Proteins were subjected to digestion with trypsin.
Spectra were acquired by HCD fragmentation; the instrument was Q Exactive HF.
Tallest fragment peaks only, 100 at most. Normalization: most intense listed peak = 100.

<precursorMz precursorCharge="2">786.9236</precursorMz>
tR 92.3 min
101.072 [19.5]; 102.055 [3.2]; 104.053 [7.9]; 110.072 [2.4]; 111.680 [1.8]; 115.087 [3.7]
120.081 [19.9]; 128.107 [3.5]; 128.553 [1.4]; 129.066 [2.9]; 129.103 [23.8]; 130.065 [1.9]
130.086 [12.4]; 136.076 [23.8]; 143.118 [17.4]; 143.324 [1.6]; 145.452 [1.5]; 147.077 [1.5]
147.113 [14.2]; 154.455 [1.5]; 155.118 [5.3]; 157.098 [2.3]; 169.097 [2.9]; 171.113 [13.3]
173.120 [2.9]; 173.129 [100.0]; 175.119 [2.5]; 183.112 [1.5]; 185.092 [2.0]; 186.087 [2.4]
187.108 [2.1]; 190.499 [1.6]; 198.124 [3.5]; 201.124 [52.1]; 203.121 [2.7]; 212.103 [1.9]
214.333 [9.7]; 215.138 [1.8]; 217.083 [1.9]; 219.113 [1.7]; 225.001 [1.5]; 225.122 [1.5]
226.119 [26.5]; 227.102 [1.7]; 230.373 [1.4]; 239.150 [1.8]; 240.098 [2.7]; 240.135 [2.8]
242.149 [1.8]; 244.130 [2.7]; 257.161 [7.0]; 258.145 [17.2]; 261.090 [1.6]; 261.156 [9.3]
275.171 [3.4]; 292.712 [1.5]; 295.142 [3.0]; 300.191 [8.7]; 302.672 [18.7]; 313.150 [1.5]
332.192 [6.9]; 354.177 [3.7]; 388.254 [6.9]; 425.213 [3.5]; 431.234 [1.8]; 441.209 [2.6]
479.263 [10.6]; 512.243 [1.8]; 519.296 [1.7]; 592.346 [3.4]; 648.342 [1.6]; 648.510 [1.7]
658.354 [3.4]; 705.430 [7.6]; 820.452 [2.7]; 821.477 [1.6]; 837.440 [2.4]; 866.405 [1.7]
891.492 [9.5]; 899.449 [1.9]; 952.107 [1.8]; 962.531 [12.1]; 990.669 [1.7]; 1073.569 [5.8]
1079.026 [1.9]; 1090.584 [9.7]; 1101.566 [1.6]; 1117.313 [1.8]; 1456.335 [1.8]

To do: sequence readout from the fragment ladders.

The neutral mass of the precursor (m/z 786.9236, 2+) is 1571.833 Da.

With water plus a proton (19.018) as the starting point, the y ladder from the C-terminus reads:
y1 147.113: +128.095 = K
y2 261.156: +114.043 = N
y3 332.192: +71.036 = A
y4 479.263: +147.071 = F
y5 592.346: +113.083 = L/I
y6 705.430: +113.084 = L/I
y7 820.452: +115.022 = D
y8 891.492: +71.040 = A
y9 962.531: +71.039 = A
y10 1090.584: +128.053 = Q
Spacing between the final y ion and MH+: 482.26 = residues left unassigned

Beginning at a proton (1.007), read the b ions from the N-terminus:
b2 171.113: +170.106 = a gap (could be A + V, or G + L/I, in either order)
b3 258.145: +87.032 = S

Given the precursor mass, the b ion at 258.145 and the y ion at 1090.584 break bonds that are 225.12 apart: a gap (could be P + Q, in either order)

What the steps support is (170.106 Da)S(225.12 Da)QAADLLFANK; they leave the rest open. Any L could be I.

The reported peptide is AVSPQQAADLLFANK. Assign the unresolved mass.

170.106 = AV (calculated 170.106)
225.12 = PQ (calculated 225.111)
Peptide mass: 1571.831 Da (calculated).

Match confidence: 99%
Peak labels: [(101.072, "immonium Q"), (120.081, "immonium F"), (129.103, "y1-H2O+"), (130.086, "y1-NH3+"), (143.118, "a2+"), (147.113, "y1+"), (171.113, "b2+"), (240.135, "b3-H2O+"), (244.130, "y2-NH3+"), (258.145, "b3+"), (261.156, "y2+"), (295.142, "int(SPQ-H2O)"), (313.150, "int(SPQ)"), (332.192, "y3+"), (354.177, "int(PQQ)"), (425.213, "int(PQQA)"), (441.209, "int(SPQQ)"), (479.263, "y4+"), (592.346, "y5+"), (658.354, "y12++"), (705.430, "y6+"), (820.452, "y7+"), (891.492, "y8+"), (962.531, "y9+"), (1073.569, "y10-NH3+"), (1090.584, "y10+")]